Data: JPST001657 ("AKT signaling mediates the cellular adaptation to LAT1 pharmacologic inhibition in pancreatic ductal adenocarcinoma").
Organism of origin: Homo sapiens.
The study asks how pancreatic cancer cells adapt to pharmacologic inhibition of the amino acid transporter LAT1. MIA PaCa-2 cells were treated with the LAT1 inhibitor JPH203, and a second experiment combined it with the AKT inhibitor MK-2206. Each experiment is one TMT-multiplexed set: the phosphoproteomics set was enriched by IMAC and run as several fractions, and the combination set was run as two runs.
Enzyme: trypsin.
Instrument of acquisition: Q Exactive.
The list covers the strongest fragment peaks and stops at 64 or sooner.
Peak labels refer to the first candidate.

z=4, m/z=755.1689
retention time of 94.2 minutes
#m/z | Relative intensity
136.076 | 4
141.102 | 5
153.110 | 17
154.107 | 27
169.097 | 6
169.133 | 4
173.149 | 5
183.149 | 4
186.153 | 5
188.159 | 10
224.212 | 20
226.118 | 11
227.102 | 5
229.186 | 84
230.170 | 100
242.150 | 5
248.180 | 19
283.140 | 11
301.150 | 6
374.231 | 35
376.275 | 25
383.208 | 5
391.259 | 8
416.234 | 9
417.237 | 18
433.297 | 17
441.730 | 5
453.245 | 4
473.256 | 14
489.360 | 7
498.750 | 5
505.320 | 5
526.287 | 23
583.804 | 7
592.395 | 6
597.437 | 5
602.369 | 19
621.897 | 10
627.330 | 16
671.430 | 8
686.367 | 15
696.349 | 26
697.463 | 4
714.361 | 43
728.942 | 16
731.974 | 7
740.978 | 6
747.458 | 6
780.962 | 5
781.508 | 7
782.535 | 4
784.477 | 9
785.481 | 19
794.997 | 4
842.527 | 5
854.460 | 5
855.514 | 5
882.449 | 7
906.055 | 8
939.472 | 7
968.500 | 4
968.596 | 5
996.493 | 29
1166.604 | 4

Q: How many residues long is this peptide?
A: Peptide length = 24 residues.

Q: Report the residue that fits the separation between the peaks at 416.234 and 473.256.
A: Between the peaks lies a gap of 57.022, matching glycine (G), for which the residue mass is 57.021.

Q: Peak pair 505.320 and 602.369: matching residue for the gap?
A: The residue matching the gap of 97.049 is proline (P), residue mass 97.053.

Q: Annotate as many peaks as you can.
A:
- y1, 376.275
- y2, 505.320
- y3, 602.369
- y5^2+, 441.730
- b2, 416.234
- b3, 473.256
- b5, 627.330
- b6, 714.361
- b8, 882.449
- b9, 939.472
- b10, 996.493
- b12, 1166.604
- y5-H3PO4, 784.477
- y7-H3PO4^2+, 621.897
- y8-H3PO4^2+, 671.430
- y9-H3PO4^2+, 728.942
- y10-H3PO4^2+, 785.481
- y13-H3PO4^2+, 906.055
- b6-H2O, 696.349
- a6, 686.367
- a8, 854.460
- a10, 968.500
- int(PAG), 226.118
- int(LGA), 242.150
- int(PAGG), 283.140
- int(PAGGLG), 453.245
- whole tag, 230.170

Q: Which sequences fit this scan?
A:
- [TMT6plex]-GEGPGSPAGGLGALLDVTK[TMT6plex]LS[Phospho]PEK[TMT6plex] (prob. 0.90)
- [TMT6plex]-GEGPGSPAGGLGALLDVT[Phospho]K[TMT6plex]LSPEK[TMT6plex] (prob. 0.10)

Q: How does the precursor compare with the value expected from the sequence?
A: m/z calculated: 755.1686. Resulting error: +0.3 ppm.

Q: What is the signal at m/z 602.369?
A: The signal at m/z 602.369 corresponds to y3, namely the last 3 residues (PEK), charge 1+.